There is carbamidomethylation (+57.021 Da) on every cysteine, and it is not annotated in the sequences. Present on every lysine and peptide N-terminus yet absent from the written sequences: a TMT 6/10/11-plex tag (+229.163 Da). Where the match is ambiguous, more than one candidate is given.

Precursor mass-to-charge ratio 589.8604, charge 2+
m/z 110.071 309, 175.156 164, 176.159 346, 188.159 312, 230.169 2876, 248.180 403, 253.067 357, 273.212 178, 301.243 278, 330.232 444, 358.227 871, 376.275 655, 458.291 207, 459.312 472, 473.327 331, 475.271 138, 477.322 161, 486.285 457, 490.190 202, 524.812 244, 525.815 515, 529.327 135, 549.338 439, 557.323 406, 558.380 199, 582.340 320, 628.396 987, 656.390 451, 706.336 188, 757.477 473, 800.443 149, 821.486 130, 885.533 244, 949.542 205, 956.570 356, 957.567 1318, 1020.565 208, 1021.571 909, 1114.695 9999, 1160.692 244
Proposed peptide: QGVSTTK - 90%
Matched intensity: 21%; Backbone bonds with an ion: 3 of 6; Source protein: LIM zinc-binding domain-containing protein (NEMVEDRAFT_v1g104924, A7S548); Organism: Nematostella vectensis
Ion assignments:
- 230.169: tag ion
- 330.232: a(1)
- 358.227: b(1)
- 376.275: y(1)
- 459.312: y(2)-H2O
- 477.322: y(2)
- 821.486: y(6)

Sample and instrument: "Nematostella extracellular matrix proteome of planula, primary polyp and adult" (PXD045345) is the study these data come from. Organism: Nematostella vectensis. Conditions of this sample: material: decellularized mesoglea (extracellular matrix). Peptides were produced with trypsin as the protease. Analysis was carried out on Q Exactive.